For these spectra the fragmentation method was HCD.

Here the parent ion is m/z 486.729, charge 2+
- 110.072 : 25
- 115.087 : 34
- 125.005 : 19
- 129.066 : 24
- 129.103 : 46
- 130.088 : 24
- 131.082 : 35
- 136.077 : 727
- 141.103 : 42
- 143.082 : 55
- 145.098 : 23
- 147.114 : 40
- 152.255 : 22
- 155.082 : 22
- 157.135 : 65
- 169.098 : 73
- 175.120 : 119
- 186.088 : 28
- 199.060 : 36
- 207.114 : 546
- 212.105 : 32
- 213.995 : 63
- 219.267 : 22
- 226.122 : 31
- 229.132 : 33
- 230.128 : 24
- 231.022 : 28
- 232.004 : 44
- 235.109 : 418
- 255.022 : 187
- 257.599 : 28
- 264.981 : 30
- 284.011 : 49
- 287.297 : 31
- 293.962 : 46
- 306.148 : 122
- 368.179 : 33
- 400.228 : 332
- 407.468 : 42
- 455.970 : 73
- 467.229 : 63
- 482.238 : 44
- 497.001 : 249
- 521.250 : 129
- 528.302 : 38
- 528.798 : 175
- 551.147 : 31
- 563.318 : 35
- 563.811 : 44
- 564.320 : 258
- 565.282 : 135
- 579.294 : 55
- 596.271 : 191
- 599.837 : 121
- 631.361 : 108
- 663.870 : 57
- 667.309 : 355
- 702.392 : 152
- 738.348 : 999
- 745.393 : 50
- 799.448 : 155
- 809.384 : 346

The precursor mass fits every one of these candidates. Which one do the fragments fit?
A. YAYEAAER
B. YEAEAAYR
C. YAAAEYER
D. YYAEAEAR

Option C. Matched b and y ions stand at 4 for A, 2 for B, 8 for C and 2 for D.

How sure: 0.99
Assigned peaks: 738.348 (y6) | 136.077 (Imm-Y) | 207.114 (a2) | 235.109 (b2) | 667.309 (y5) | 809.384 (y7) | 596.271 (y4) | 306.148 (b3) | 175.120 (y1) | 467.229 (y3) | 143.082 (AA internal) | 115.087 (AA-CO internal)